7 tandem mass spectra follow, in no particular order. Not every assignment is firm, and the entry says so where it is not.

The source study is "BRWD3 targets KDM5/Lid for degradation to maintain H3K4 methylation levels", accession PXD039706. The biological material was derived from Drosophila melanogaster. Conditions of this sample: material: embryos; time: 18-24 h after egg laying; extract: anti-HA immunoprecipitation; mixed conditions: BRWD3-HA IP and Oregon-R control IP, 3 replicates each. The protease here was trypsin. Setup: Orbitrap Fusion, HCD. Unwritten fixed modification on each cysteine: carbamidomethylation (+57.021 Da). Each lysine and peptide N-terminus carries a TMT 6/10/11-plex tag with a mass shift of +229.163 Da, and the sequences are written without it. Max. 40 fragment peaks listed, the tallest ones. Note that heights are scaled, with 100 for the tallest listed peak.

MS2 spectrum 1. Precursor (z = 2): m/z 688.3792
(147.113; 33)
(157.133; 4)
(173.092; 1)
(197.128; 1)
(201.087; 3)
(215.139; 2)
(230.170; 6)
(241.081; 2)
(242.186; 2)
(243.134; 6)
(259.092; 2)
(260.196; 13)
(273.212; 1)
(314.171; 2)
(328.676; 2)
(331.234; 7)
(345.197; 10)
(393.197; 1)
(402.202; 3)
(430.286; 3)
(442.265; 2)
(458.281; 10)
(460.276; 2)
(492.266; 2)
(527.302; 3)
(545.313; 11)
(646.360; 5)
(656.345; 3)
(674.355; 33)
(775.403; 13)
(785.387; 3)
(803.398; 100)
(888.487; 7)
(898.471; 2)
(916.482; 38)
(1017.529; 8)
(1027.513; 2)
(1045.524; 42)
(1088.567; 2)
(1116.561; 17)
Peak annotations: -
Top hit: unidentified

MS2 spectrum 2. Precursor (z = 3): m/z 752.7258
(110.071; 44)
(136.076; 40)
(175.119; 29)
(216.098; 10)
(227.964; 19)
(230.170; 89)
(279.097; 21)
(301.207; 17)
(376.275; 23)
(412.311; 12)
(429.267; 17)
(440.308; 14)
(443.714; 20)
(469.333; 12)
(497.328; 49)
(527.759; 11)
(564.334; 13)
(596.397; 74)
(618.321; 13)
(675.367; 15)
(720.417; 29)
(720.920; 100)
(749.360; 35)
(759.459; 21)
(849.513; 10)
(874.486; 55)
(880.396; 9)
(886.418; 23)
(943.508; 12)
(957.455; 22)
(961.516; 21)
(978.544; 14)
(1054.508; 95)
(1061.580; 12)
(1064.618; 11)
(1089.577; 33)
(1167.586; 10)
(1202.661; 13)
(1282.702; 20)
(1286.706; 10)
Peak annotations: -
Top hit: no peptide assigned

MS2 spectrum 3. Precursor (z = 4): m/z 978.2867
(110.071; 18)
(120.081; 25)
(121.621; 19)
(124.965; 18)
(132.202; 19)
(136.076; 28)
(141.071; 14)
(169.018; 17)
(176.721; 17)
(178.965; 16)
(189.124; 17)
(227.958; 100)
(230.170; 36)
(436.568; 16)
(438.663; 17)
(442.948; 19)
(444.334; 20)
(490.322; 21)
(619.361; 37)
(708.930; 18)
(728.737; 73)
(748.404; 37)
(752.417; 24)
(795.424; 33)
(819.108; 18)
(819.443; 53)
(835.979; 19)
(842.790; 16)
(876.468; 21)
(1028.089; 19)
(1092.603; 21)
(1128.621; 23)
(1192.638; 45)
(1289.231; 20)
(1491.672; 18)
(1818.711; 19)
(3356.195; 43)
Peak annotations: -
Top hit: unassigned

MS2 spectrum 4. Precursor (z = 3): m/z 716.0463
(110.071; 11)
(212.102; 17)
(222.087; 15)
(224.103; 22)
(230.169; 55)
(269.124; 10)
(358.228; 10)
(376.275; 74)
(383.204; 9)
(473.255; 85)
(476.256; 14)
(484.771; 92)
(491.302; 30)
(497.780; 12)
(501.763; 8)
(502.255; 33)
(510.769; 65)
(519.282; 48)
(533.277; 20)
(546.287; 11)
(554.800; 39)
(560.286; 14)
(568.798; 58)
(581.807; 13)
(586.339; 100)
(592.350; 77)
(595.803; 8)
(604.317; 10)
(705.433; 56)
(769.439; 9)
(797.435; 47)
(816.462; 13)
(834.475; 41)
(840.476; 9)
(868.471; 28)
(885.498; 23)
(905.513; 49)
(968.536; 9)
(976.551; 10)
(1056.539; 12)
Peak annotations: y1 +K 376.275 | y2 +D 491.302 | b1 +Q 358.228 | b2 +D 473.255 | b3 +L 586.339 | whole tag 230.169
Top hit: QDLLEGRLDCPEDK - 80%; something else - 20%

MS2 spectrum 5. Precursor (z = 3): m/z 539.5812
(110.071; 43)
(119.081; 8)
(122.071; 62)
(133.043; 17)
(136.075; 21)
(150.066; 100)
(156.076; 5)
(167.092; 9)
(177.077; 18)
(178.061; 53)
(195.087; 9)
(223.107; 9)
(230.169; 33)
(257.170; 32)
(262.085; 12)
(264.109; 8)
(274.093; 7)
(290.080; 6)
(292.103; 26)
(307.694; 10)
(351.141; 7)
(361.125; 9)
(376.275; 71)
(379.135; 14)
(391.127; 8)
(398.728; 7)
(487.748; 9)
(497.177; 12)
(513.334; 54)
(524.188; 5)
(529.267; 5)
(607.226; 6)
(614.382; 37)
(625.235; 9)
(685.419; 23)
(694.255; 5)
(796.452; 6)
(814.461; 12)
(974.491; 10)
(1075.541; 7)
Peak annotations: -
Top hit: none found

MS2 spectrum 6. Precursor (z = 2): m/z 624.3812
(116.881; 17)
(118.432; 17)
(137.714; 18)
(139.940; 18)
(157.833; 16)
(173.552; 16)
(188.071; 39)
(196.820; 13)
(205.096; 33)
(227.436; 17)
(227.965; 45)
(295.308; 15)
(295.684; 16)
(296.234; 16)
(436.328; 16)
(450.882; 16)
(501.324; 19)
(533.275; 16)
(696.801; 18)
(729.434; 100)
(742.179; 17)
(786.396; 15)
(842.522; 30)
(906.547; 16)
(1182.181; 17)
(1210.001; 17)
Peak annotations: -
Top hit: unassigned

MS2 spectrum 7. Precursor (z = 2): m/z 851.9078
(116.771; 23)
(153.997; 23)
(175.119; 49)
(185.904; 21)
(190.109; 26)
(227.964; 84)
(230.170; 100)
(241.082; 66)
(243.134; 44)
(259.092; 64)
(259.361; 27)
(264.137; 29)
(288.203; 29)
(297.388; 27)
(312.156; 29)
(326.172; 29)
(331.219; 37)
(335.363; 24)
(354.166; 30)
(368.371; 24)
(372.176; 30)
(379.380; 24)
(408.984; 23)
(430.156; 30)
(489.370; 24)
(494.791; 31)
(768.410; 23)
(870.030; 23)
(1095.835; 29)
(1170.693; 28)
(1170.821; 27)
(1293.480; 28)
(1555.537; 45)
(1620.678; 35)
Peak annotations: -
Top hit: no reliable match